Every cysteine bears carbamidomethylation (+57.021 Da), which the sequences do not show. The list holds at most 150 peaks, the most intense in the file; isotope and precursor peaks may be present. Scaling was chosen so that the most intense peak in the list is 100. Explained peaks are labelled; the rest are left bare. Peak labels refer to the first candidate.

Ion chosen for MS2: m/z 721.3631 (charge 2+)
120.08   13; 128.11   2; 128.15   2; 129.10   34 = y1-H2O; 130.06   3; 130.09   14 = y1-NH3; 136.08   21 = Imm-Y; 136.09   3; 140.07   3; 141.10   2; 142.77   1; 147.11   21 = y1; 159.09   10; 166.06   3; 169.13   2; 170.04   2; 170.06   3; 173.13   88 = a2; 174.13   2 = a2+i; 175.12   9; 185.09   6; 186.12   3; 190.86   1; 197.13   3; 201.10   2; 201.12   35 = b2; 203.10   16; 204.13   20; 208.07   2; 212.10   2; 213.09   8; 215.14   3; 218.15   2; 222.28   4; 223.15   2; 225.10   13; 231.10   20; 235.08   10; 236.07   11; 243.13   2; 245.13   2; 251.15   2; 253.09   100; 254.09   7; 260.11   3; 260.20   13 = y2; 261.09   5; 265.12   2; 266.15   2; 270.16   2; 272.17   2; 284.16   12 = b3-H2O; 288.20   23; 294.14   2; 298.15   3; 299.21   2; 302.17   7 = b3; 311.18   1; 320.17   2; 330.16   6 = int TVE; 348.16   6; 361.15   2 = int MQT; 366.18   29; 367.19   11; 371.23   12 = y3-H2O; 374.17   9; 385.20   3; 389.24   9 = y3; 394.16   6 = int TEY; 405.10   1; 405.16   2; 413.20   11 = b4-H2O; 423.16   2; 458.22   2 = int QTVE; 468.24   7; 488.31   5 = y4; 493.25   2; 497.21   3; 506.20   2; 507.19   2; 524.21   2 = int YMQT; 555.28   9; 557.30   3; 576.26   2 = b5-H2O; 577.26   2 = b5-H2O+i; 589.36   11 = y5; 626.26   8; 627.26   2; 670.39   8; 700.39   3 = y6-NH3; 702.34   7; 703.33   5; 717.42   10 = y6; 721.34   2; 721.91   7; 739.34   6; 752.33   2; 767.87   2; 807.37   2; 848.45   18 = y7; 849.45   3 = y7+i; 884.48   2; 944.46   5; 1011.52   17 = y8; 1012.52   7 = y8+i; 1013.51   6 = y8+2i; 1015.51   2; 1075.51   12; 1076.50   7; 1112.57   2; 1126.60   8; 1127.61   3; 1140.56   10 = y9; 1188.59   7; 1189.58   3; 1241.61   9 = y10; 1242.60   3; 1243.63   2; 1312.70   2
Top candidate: SLTEYMQTVELK
Certainty: 99%
Could also be: none close
PTMs: none; Elemental formula: C63H104N14O22S; Share of listed intensity explained: 42%; Bond coverage: 10 of 11; Source protein: Kinesin heavy chain isoform 5A (Kif5a, P33175); Residues: 642-653; Precursor neutral mass: 1440.712 Da; Order not shown by the fragments: S1-L2
Probable second peptide in the scan: DHIMEIFSTYGK, 2+, precursor 720.84. Ions: 204.13 = y2; 253.09 = b2; 366.18 = b3; 367.19 = y3; 468.24 = y4; 497.21 = b4; 555.28 = y5; 626.26 = b5; 702.34 = y6; 739.34 = b6; 1075.51 = y9; 1188.59 = y10

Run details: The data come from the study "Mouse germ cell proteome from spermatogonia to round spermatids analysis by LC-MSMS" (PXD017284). Biological source: Mus musculus. Conditions of this sample: material: male germ cells; fraction: fraction 3. Digestion protease: trypsin. MS2 spectra: HCD, acquired on Q Exactive HF.